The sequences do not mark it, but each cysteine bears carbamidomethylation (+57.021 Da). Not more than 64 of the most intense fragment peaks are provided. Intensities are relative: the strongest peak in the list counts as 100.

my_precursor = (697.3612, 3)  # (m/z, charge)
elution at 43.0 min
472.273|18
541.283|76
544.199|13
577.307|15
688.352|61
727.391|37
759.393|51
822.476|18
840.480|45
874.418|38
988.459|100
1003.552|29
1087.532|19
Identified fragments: 541.28 (y5); 688.35 (y6); 759.39 (y7); 874.42 (y8); 988.46 (y9); 1087.53 (y10); 727.39 (b7); 840.48 (b8); 1003.55 (b9); 822.48 (b8-H2O)
Putative peptide: [Formyl]-KLASLADLYVNDAFGTAHR - 0.30; KLAS[Formyl]LADLYVNDAFGTAHR - 0.05
Observed mass: 2089.062 Da

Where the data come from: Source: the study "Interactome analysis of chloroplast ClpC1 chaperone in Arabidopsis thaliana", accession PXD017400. The sample was obtained from Arabidopsis thaliana. The sample: material: rosette leaf, StrepTactin affinity eluate. The proteins were cleaved with trypsin. The mass spectrometer was Q Exactive.